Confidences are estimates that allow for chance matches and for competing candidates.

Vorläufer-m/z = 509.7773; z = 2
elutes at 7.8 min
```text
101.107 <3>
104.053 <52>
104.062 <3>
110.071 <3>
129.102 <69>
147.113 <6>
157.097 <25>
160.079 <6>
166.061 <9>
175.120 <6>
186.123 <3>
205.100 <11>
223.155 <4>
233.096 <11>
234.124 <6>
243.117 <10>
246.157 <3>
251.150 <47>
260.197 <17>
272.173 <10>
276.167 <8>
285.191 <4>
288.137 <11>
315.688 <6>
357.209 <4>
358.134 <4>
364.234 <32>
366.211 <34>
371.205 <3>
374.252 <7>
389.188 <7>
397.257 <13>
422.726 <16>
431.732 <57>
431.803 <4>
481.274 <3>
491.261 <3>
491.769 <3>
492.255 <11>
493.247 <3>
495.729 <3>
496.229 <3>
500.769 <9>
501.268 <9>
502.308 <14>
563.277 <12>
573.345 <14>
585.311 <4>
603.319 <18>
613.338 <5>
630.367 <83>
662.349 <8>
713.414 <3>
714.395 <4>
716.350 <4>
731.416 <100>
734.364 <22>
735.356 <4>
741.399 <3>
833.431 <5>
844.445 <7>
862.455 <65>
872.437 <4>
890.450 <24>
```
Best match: GVMTGAQARK
Confidence: 0.99
Alternative assignments: n/a
Modifications: none | Chemical formula: C41H75N15O13S | Monoisotopic mass: 1017.5389 Da | Error: +1.1 ppm | Share of listed intensity explained: 66% | Backbone bonds with an ion: 7 of 9 | Source protein: Small ribosomal subunit protein uS8 (rpsH, B2UQM4) | Protein positions: 112-121 | Organism: Akkermansia muciniphila | Residues whose order the peaks leave open: G1-V2, A8-R9
Interpreted peaks: 101.107 -> imm K, 104.053 -> imm M, 129.102 -> a2, 147.113 -> y1, 157.097 -> b2, 205.100 -> int(MT-CO), 233.096 -> int(MT), 288.137 -> b3, 315.688 -> y6++, 357.209 -> y7-H2O++, 366.211 -> y7++, 374.252 -> y3, 389.188 -> b4, 422.726 -> y8-H2O++, 431.732 -> y8++, 500.769 -> p-H2O++, 501.268 -> p-NH3++, 502.308 -> y4, 573.345 -> y5, 613.338 -> y6-NH3, 630.367 -> y6, 713.414 -> y7-H2O, 714.395 -> y7-NH3, 731.416 -> y7, 844.445 -> y8-H2O, 862.455 -> y8, 872.437 -> b9

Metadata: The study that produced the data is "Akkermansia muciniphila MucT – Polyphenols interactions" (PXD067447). The sample material stems from Akkermansia muciniphila ATCC BAA-835. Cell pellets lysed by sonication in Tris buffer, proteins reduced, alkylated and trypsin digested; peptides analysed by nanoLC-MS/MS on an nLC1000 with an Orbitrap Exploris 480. The digest was prepared with trypsin. The peptide ions were fragmented by HCD; the mass spectrometer was Orbitrap Exploris 480.